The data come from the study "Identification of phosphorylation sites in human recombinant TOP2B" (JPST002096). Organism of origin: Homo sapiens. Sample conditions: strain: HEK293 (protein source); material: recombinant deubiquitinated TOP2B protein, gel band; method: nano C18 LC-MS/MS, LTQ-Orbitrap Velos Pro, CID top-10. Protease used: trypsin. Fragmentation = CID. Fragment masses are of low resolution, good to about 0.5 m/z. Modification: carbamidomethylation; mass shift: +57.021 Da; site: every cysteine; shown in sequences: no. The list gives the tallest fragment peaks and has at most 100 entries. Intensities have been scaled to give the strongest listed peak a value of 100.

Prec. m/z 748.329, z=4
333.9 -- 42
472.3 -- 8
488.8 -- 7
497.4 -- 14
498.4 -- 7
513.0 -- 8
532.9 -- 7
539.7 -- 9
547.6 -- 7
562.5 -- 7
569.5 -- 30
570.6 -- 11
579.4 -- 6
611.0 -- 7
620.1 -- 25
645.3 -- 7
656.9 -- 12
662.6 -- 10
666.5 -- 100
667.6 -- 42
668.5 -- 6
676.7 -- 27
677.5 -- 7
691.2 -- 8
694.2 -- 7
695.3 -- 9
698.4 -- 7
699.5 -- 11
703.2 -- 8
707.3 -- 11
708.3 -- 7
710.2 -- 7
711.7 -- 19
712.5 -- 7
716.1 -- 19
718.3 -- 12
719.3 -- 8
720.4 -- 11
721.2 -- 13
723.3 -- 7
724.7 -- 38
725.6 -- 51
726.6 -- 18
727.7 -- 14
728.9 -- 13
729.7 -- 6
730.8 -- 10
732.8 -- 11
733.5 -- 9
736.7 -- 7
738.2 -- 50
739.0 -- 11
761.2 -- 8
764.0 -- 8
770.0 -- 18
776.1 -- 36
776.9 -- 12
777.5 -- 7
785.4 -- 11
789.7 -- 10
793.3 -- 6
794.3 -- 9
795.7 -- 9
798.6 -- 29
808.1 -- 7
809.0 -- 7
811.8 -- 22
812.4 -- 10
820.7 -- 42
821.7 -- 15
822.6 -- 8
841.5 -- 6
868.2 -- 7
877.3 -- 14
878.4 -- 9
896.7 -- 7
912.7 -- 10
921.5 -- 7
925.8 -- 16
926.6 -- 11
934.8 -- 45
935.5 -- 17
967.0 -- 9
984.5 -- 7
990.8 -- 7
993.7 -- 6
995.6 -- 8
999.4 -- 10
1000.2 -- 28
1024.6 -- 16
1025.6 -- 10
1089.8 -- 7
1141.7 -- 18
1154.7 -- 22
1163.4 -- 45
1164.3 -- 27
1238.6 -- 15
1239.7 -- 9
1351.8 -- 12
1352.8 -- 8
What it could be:
#1 KTSFDQDSDVDIFPSDFPTEPPSLPR with an iron(III) ion in place of three protons (+52.911 Da) (unlocalised)	0.90
Interpreted peaks: 666.5 = y6 | 738.2 = y13-H2O++ | 934.8 = y16++ | 1163.4 = b20++ | 333.9 = y6++ | 667.6 = y6 isotope | 820.7 = y14++ | 569.5 = y5 | 798.6 = b14++ | 676.7 = b12++ | 620.1 = b11++ | 1024.6 = b9 | 1238.6 = b11 | 497.4 = y9++ | 877.3 = y15++ | 707.3 = b6 | 570.6 = y5 isotope | 999.4 = b17++ | 789.7 = b14-H2O++ | 1025.6 = b9 isotope | 795.7 = y7 | 1239.7 = b11 isotope | 472.3 = y4 | 513.0 = b9++ | 698.4 = y12++ | 896.7 = y8 | 777.5 = y7-H2O | 993.7 = y9 | 579.4 = b5